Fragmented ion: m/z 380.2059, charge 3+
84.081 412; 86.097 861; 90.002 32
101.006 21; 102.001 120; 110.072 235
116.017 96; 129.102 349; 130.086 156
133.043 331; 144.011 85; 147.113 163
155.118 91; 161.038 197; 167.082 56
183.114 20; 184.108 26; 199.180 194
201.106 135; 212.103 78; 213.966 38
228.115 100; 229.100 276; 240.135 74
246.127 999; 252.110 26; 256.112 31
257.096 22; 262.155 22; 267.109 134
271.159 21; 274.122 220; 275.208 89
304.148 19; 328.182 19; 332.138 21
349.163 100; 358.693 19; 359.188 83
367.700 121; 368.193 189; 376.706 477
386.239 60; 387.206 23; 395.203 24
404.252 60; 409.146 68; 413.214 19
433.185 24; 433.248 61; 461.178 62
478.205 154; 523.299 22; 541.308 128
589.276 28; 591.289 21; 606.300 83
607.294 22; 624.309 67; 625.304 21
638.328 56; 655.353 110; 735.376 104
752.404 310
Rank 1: C(cam)IIPNHEKK - 0.99
Calculated monoisotopic mass: 1137.5965 Da; Cleavages seen: 7 of 8; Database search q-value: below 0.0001; Source protein: Myosin motor domain-containing protein (DPMN_026642, A0A9D4RDQ0); Residues: 571-579; Order not shown by the fragments: C1-I2
Fragment annotation:
mz,ion
84.081,immonium K-NH3
86.097,immonium L/I
110.072,immonium H
129.102,y(1)-H2O
130.086,y(1)-NH3
133.043,a(1)
147.113,y(1)
184.108,internal PN-CO
212.103,internal PN
246.127,a(2)
252.110,internal NH
256.112,b(2)-H2O
262.155,y(4)-H2O++
267.109,internal HE
271.159,y(4)++
274.122,b(2)
275.208,y(2)
328.182,y(5)++
349.163,internal PNH
367.700,y(6)-H2O++
368.193,y(6)-NH3++
376.706,y(6)++
386.239,y(3)-H2O
387.206,b(3)
395.203,internal HEK
404.252,y(3)
433.248,y(7)++
478.205,internal PNHE
523.299,y(4)-H2O
541.308,y(4)
606.300,internal PNHEK
638.328,y(5)-NH3
655.353,y(5)
735.376,y(6)-NH3
752.404,y(6)

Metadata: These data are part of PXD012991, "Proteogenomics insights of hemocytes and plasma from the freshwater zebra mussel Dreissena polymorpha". The biological material was derived from Dreissena polymorpha. The digestion used trypsin. MS used: Q Exactive.